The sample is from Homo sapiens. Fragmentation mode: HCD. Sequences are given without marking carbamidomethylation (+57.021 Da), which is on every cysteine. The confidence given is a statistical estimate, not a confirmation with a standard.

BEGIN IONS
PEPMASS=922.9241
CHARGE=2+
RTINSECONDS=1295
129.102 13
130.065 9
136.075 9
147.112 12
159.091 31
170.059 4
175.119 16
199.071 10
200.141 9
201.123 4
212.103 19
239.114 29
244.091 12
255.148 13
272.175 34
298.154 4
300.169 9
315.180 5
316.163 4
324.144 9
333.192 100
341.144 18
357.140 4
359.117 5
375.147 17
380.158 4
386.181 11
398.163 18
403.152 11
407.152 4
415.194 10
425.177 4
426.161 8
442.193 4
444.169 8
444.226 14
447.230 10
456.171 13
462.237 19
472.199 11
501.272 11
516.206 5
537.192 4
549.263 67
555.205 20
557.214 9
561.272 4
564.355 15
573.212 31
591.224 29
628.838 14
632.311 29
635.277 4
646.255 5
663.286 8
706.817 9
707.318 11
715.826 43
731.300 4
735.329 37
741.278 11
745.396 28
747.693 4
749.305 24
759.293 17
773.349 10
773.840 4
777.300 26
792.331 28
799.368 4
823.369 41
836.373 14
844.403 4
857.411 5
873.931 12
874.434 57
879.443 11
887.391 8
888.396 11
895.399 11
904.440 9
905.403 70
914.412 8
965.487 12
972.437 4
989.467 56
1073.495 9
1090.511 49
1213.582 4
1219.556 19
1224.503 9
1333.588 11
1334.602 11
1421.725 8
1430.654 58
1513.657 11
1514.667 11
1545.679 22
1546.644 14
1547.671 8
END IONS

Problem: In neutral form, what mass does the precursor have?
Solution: The expression (m/z − 1.00728) × 2 evaluates to 1843.834 Da.

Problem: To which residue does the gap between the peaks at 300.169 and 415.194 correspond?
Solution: The separation is 115.025, consistent with aspartate (D) at residue mass 115.027.

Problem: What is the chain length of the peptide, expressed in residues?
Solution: It has 16 residues.

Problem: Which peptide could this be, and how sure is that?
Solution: WLDPNETN[Deamidated]EIANANSR, confident, 99%

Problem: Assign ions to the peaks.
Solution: 175.12 y1 +R, 447.23 y4 +ANS, 561.27 y5 +N, 632.31 y6 +A, 745.40 y7 +I, 874.43 y8 +E, 989.47 y9 +N[Deamidated], 1090.51 y10 +T, 1219.56 y11 +E, 1333.59 y12 +N, 1430.65 y13 +P, 715.83 y13²⁺, 1545.68 y14 +D, 773.35 y14²⁺, 300.17 b2 +WL, 415.19 b3 +D, 857.41 y8-NH3, 972.44 y9-NH3, 1073.50 y10-NH3, 706.82 y13-H2O²⁺, 707.32 y13-NH3²⁺, 272.18 a2, 914.41 parent-NH3²⁺, 341.14 int PNE, 442.19 int PNET, 456.17 int DPNE, 159.09 Imm-W, 1334.60 y12+i